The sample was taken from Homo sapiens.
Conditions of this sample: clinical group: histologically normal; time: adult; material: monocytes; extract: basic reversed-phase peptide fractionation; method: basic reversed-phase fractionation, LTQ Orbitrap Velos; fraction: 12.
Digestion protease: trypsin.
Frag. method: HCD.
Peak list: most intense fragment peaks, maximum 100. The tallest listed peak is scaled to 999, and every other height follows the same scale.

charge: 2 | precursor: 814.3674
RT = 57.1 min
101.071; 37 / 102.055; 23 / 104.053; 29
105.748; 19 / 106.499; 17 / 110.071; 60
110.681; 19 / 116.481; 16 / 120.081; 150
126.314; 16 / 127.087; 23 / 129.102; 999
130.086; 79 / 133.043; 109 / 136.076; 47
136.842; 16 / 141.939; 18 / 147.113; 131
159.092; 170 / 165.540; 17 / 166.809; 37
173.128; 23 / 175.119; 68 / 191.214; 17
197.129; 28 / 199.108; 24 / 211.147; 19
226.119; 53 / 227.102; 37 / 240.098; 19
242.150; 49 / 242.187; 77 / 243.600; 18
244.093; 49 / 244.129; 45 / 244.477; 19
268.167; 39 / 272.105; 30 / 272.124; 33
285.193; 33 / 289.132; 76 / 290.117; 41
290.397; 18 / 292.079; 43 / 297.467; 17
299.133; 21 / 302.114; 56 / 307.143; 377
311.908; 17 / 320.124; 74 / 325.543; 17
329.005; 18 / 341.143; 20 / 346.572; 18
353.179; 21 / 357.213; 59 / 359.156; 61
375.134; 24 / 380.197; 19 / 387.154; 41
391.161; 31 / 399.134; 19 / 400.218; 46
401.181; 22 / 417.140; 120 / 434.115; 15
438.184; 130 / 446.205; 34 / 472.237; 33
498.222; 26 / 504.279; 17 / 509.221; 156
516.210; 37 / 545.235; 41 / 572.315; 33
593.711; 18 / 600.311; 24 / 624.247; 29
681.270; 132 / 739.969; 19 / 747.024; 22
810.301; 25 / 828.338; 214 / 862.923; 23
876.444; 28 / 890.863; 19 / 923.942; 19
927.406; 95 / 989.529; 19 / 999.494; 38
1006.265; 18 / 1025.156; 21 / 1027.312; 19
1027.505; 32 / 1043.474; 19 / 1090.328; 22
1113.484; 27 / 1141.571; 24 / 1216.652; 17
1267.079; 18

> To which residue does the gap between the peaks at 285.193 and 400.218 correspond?
A difference of 115.025 is observed; it matches aspartate (D), residue mass 115.027.

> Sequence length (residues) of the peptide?
A total of 13 residues.

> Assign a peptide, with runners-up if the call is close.
[+43.0058]-LKDDWVFGDAMC[+57.0215]K [almost certain, 99%]

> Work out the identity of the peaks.
a1 at 129.10, y2 at 307.14, y7 at 828.34, immonium W at 159.09, y4 at 509.22, immonium F at 120.08, y6 at 681.27, y1 at 147.11, y3 at 438.18, int. DDW at 417.14, immonium C(cam) at 133.04, y8 at 927.41, y1-NH3 at 130.09, y2-H2O at 289.13, int. FGD at 320.12, int. KDD at 359.16, int. DW at 302.11, int. GDA at 244.09, b3 at 400.22, int. KD at 244.13, int. MC[+57.0215] at 292.08, y2-NH3 at 290.12, int. KDDW at 545.24, b2-NH3 at 268.17, int. DDWV at 516.21, b2 at 285.19, int. FGDA at 391.16, immonium M at 104.05, y5 at 624.25, y9 at 1113.48, b4-NH3 at 498.22, int. GDAM at 375.13, int. DWV at 401.18

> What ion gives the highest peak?
m/z 129.102, ion a1, the first residue (L), charge 1+, minus CO.

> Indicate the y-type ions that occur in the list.
y1, y2, y3, y4, y5, y6, y7, y8 and y9.